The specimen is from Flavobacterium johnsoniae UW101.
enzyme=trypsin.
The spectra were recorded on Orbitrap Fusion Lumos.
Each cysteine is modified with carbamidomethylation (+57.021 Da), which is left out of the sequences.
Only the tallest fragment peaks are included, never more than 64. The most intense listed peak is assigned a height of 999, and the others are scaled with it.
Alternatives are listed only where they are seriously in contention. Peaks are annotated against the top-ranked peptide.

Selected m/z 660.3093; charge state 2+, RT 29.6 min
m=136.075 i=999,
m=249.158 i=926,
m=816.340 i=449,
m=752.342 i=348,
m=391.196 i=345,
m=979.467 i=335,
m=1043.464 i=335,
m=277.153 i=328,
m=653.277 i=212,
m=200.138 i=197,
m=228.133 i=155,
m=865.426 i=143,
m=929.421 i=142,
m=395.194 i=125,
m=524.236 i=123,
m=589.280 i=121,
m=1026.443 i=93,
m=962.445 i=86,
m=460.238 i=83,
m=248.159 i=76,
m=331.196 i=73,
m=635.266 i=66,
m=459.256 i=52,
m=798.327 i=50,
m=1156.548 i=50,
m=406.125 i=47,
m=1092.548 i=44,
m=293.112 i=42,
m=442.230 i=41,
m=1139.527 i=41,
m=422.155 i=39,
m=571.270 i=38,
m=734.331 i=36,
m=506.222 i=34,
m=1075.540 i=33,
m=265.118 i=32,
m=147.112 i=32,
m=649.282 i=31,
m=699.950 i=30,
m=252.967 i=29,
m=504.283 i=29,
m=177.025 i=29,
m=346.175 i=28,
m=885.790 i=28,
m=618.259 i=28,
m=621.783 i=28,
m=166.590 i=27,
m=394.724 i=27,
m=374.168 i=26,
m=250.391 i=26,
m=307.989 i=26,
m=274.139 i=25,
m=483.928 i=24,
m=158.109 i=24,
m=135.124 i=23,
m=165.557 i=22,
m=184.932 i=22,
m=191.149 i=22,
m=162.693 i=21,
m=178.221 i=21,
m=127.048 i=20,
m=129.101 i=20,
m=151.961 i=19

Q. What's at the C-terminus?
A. It is lysine (K).

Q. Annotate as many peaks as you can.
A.
mz,ion
129.101,y1-H2O
136.075,imm(Y)
147.112,y1
200.138,int(LN-CO)
228.133,int(LN)
248.159,y2
249.158,a2
265.118,int(YE-CO)
277.153,b2
293.112,int(YE)
331.196,y3-CH4SO
374.168,b3-NH3
391.196,b3
395.194,y3
406.125,int(EEM[+15.9949])
422.155,int(YEE)
460.238,y4-CH4SO
504.283,b4
506.222,y4-H2O
524.236,y4
589.280,y5-CH4SO
635.266,y5-H2O
653.277,y5
752.342,y6-CH4SO
798.327,y6-H2O
816.340,y6
865.426,y7-CH4SO
929.421,y7
979.467,y8-CH4SO
1026.443,y8-NH3
1043.464,y8
1092.548,y9-CH4SO
1139.527,y9-NH3
1156.548,y9

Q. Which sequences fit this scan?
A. YLNLYEEM[+15.9949]TK (confidence 99%)

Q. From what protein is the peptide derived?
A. 3-methyl-2-oxobutanoate hydroxymethyltransferase (panB, A5FAQ5), residues 242 to 251.

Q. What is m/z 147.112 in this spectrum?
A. m/z 147.112 is assigned as y1, that is, the last residue (K), charge 1+.